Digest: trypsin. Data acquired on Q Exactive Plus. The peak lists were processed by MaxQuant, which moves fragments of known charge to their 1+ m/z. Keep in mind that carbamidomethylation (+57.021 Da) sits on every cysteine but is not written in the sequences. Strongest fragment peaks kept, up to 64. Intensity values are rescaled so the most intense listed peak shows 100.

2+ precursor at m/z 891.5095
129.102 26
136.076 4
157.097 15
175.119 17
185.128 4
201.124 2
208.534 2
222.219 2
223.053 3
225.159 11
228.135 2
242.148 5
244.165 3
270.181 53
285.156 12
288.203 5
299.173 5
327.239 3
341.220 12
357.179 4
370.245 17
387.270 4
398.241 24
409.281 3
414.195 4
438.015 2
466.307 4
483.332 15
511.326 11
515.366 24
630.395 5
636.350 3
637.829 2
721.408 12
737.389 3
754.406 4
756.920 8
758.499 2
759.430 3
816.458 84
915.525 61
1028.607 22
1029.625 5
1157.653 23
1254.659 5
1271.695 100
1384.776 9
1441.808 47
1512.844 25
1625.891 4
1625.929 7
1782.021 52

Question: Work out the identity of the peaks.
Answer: {"175.119": "y1 +R", "288.203": "y2 +L", "387.270": "y3 +V", "515.366": "y4 +K", "630.395": "y5 +D", "759.430": "y6 +E", "816.458": "y7 +G", "915.525": "y8 +V", "1028.607": "y9 +L", "1157.653": "y10 +E", "1271.695": "y11 +N", "636.350": "y11 2+", "1384.776": "y12 +I", "1441.808": "y13 +G", "721.408": "y13 2+", "1512.844": "y14 +A", "756.920": "y14 2+", "1625.929": "y15 +L", "157.097": "b2 +GV", "270.181": "b3 +L", "341.220": "b4 +A", "398.241": "b5 +G", "511.326": "b6 +I", "754.406": "b8 +NE", "370.245": "y3-NH3", "1254.659": "y11-NH3", "737.389": "b8-NH3", "129.102": "a2", "483.332": "a6", "1782.021": "p", "185.128": "internal-LA", "228.135": "internal-IN", "242.148": "internal-LAG", "285.156": "internal-GIN", "357.179": "internal-INE", "414.195": "internal-GINE"}

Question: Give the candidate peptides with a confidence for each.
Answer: GVLAGINELVGEDKVLR [99%]

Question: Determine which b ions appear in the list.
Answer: b2, b3, b4, b5, b6 and b8.

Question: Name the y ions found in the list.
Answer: y1, y2, y3, y4, y5, y6, y7, y8, y9, y10, y11, y12, y13, y14 and y15.